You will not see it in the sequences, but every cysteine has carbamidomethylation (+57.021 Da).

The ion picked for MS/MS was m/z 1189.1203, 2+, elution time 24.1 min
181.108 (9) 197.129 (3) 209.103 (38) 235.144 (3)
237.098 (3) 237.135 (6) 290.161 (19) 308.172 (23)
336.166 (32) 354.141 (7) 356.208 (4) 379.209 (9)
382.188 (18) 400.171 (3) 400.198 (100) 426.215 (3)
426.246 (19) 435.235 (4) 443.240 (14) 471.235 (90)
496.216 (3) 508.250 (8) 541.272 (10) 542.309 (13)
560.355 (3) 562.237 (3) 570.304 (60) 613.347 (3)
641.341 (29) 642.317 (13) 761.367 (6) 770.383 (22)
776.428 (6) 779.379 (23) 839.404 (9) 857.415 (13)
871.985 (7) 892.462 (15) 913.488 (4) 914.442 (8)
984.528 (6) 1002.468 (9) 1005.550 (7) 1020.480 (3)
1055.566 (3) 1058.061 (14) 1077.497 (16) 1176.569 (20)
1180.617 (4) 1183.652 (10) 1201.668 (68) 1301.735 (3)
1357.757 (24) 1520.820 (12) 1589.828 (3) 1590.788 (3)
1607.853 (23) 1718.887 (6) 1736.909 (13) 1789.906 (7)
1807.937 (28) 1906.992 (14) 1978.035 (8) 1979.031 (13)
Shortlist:
1. YVHAVAESYGVPVILHTDHAAK (0.99)
Elemental formula: C109H165N29O31 | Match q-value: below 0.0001 | Protein's organism: Aliivibrio salmonicida
Explained peaks: 181.11 int. HA-CO, 197.13 int. VP, 209.10 int. HA, 235.14 a2, 237.14 int. VH, 308.17 int. VHA, 354.14 int. HTD, 379.21 int. HAVA, 382.19 b3-H2O, 400.20 b3, 426.25 y4, 443.24 a4, 471.24 b4, 541.27 y5, 542.31 a5, 560.36 int. PVILH, 570.30 b5, 613.35 a6, 641.34 b6, 642.32 y6, 761.37 y7-H2O, 770.38 b7, 779.38 y7, 839.40 b8-H2O, 857.42 b8, 892.46 y8, 1002.47 b9-H2O, 1005.55 y9, 1020.48 b9, 1058.06 y20++, 1077.50 b10, 1176.57 b11, 1183.65 y11-H2O, 1201.67 y11, 1357.76 y13, 1520.82 y14, 1607.85 y15, 1718.89 y16-H2O, 1736.91 y16, 1789.91 y17-H2O, 1807.94 y17, 1906.99 y18, 1978.04 y19, 1979.03 y19 13C

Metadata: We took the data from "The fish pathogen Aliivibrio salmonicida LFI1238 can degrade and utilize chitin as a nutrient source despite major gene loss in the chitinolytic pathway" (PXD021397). The analysed material came from Aliivibrio salmonicida LFI1238. The sample: strain: LFI1238; medium: minimal medium with 1% beta-chitin as sole carbon source; time: mid-exponential phase. For digestion, trypsin was used. These are HCD spectra acquired on Q Exactive.